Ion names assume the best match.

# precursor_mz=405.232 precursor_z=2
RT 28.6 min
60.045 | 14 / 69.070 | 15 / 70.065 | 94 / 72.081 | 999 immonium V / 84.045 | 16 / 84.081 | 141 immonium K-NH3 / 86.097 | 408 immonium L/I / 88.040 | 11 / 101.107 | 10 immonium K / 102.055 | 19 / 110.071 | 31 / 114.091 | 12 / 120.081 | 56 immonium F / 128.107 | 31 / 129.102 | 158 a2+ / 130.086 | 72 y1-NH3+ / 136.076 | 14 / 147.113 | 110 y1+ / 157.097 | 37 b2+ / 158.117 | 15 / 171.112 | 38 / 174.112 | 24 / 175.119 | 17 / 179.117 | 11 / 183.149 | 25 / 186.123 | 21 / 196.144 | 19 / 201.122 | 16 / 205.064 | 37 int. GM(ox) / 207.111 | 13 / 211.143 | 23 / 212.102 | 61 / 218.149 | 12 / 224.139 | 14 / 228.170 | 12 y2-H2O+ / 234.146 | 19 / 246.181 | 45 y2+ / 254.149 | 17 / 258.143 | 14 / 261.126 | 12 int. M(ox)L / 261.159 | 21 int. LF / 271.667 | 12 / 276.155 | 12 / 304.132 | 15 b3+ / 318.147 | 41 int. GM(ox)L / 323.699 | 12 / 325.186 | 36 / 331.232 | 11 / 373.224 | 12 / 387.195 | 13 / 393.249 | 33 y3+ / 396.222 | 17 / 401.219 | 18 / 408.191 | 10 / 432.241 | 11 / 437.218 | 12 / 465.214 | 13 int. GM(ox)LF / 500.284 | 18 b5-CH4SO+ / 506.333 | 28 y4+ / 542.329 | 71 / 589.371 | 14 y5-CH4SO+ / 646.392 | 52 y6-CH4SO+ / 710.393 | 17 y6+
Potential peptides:
1. VGM(ox)LFVK | high, 99%
PTMs: oxidation on M3
Explained intensity: 73%
Backbone bonds with an ion: 6 of 6
Source protein: DUB-associated factor 1 (DUF1, Q99247)
Location: 497-503
Measured neutral mass: 808.449 Da
Residues the ladder does not order: none

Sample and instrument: The sample was sourced from Saccharomyces cerevisiae. Experimental condition: material: purified Dot1p protein (gel band). Proteins were cut into peptides with trypsin. The data come from Q Exactive HF.